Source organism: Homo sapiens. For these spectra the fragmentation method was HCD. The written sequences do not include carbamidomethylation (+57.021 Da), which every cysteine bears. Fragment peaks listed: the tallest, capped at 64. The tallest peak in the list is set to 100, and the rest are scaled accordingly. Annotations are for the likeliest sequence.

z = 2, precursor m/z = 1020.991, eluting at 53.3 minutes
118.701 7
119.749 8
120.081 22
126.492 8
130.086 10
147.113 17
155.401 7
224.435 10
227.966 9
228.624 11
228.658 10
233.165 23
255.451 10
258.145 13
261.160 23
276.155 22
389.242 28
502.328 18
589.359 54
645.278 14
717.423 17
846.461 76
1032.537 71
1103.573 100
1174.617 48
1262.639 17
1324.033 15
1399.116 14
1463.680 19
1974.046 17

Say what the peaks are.
y9: 1103.573
y7: 846.461
y8: 1032.537
y5: 589.359
y10: 1174.617
y3: 389.242
a2: 233.165
b2: 261.160
immonium F: 120.081
y2: 276.155
y13: 1463.680
y4: 502.328
y1: 147.113
y6: 717.423
y2-H2O: 258.145
y1-NH3: 130.086

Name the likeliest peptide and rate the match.
LFSTEDSSAAWEQSLLEK
Posterior probability: 0.99
Next best: nothing close

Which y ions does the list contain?
y1, y2, y3, y4, y5, y6, y7, y8, y9, y10 and y13.